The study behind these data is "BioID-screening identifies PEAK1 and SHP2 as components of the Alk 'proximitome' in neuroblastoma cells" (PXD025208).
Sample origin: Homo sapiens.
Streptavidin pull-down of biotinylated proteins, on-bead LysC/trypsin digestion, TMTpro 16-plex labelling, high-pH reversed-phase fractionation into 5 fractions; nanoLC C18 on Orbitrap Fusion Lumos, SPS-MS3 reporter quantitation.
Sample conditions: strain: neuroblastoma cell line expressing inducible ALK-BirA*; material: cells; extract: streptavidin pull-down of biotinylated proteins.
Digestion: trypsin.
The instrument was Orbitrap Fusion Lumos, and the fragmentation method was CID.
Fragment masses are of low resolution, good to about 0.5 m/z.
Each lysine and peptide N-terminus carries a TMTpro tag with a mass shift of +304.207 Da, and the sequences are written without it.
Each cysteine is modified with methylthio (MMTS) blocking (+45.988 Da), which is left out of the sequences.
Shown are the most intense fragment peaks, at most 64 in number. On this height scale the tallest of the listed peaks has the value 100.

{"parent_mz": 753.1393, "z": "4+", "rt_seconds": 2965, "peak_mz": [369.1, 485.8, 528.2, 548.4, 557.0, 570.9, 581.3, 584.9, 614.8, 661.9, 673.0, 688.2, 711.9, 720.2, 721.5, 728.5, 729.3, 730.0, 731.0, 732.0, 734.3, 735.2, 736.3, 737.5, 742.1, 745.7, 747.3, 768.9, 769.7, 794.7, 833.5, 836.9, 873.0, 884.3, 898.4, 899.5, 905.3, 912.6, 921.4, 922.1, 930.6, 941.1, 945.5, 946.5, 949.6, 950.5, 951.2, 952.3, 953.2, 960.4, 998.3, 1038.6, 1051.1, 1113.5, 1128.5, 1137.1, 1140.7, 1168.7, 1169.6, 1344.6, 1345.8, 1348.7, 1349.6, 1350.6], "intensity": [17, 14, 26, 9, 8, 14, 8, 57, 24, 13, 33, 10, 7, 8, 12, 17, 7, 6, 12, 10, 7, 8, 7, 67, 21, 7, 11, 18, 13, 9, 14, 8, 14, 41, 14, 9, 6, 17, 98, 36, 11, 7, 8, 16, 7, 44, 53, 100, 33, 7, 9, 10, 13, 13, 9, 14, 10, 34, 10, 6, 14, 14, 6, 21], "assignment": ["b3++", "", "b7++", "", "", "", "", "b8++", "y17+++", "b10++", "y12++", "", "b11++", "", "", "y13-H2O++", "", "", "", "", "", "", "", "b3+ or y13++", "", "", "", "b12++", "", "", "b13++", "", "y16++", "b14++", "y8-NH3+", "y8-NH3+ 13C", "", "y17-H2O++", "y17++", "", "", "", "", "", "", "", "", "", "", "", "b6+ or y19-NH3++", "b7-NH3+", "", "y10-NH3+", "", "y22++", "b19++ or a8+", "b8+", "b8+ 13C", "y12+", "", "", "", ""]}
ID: RFESSSGLPGVDETLSQGQSQRPSR
Match confidence: almost certain
Other possibilities: none found
Mods: only the fixed ones; Molecular formula: C119[13C]7H206N38[15N]2O45; Mass error: +1.5 ppm; Share of listed intensity explained: 49%; Cleavages seen: 9 of 24; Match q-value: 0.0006; Species: Homo sapiens